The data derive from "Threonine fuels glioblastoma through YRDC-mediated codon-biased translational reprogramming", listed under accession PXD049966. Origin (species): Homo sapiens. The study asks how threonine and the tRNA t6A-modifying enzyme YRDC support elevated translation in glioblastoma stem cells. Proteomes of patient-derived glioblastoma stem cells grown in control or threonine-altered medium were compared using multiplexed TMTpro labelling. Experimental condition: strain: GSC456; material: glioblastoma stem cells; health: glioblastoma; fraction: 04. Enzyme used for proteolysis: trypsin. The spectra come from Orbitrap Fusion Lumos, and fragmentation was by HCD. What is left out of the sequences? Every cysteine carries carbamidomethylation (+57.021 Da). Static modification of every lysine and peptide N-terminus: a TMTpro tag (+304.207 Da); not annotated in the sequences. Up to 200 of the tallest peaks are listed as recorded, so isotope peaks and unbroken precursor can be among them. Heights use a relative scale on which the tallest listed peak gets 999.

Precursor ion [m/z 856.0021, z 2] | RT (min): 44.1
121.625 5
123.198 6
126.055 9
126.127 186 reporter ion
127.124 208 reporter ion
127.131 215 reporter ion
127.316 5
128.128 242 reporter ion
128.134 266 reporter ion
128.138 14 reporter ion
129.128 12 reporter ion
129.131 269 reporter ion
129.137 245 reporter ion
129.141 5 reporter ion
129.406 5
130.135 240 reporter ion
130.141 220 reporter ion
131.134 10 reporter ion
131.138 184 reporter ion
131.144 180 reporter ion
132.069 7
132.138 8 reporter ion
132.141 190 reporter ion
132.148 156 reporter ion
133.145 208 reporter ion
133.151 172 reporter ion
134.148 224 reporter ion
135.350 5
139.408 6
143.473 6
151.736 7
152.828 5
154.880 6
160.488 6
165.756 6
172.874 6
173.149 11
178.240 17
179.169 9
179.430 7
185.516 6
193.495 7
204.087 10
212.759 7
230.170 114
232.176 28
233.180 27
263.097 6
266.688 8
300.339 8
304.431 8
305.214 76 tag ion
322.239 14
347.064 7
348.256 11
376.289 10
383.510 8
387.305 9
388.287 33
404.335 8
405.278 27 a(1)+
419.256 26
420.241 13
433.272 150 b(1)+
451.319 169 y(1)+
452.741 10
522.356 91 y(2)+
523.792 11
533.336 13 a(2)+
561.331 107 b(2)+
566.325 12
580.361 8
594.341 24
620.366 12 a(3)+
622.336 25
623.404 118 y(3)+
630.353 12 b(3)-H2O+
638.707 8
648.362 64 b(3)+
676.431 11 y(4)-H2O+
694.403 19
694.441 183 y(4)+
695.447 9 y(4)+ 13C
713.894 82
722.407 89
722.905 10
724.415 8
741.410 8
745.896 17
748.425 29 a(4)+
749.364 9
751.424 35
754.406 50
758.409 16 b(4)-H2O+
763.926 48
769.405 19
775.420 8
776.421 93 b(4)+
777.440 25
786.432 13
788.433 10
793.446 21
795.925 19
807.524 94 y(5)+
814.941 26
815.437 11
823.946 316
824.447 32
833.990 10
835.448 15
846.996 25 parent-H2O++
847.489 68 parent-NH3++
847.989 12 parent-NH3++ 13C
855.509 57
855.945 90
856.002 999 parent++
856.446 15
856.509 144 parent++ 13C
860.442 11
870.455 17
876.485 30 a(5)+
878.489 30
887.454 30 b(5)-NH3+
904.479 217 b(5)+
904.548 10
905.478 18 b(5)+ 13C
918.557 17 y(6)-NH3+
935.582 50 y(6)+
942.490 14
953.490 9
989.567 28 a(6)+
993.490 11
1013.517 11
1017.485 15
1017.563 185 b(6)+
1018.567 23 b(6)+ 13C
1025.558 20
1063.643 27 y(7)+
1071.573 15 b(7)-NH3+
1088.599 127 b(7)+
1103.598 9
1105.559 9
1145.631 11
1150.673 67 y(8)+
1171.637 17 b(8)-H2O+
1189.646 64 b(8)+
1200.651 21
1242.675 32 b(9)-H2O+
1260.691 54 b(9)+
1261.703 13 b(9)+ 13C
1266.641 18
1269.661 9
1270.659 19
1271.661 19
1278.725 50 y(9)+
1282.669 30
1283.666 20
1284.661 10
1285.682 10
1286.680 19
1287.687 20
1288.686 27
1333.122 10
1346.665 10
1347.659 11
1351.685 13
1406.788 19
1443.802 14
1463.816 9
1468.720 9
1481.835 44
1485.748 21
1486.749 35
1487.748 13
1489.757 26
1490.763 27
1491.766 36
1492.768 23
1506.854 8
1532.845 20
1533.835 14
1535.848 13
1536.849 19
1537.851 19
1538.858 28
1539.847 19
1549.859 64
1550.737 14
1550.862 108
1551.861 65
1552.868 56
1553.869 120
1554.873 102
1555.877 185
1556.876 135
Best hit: QQSQQIATAK - 0.99
Modifications: only the fixed ones | Precursor error: -1.4 ppm | Backbone bonds with an ion: 9 of 9 | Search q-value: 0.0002 | Protein's organism: Homo sapiens | Measured neutral mass: 1709.990 Da | Order not fixed by the main ion series: none